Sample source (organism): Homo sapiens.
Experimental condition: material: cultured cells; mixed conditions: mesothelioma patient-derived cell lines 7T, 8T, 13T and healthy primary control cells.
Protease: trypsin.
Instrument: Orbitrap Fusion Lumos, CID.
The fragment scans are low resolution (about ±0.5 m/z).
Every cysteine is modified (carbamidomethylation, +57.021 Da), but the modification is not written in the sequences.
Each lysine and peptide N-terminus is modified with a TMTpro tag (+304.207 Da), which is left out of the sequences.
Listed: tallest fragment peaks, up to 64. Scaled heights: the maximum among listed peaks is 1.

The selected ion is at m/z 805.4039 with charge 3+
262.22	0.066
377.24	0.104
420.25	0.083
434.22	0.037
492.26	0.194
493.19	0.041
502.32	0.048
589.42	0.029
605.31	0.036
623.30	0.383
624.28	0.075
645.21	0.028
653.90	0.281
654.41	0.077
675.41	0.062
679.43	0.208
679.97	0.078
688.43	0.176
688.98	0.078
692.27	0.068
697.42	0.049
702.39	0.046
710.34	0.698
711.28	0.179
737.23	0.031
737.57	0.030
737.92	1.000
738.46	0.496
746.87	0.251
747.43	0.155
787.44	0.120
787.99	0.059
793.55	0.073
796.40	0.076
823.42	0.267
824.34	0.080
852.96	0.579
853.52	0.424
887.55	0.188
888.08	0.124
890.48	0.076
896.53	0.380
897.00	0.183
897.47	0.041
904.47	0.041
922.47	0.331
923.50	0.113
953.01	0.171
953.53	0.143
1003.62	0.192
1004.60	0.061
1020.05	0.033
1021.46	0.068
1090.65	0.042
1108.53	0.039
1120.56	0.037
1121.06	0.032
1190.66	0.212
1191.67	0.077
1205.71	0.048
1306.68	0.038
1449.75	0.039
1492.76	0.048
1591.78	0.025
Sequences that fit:
  ELQSQISDTSVVLSMDN(+0.98)SR (0.95)
Modified residues: deamidation on N17; Elemental formula: C93[13C]7H169N25[15N]2O39S; Theoretical neutral mass: 2413.1967 Da; Error: -2.8 ppm; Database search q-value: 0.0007
Ions assigned:
- b(11)-H2O++, 737.92
- y(6), 710.34
- b(13)++, 852.96
- y(5), 623.30
- b(14)++, 896.53
- y(8), 922.47
- b(9)++ or y(12)-H2O++, 653.90
- y(7), 823.42
- b(11)++, 746.87
- y(4), 492.26
- b(6), 1003.62
- b(14)-H2O++, 887.55
- y(6) 13C, 711.28
- b(10)-H2O++, 688.43
- b(15)-H2O++, 953.01
- b(12)-H2O++, 787.44
- y(8) 13C, 923.50
- y(3), 377.24
- y(7) 13C, 824.34
- b(5), 890.48
- b(12)++, 796.40
- y(5) 13C, 624.28
- y(9), 1021.46
- y(6)-H2O, 692.27
- y(2), 262.22
- b(3), 675.41
- b(6) 13C, 1004.60
- b(8), 1205.71
- b(11), 1492.76
- b(7), 1090.65
- y(8)-H2O, 904.47
- y(4) 13C, 493.19
- y(10), 1108.53
- b(18)++, 1120.56
- b(1), 434.22
- b(12), 1591.78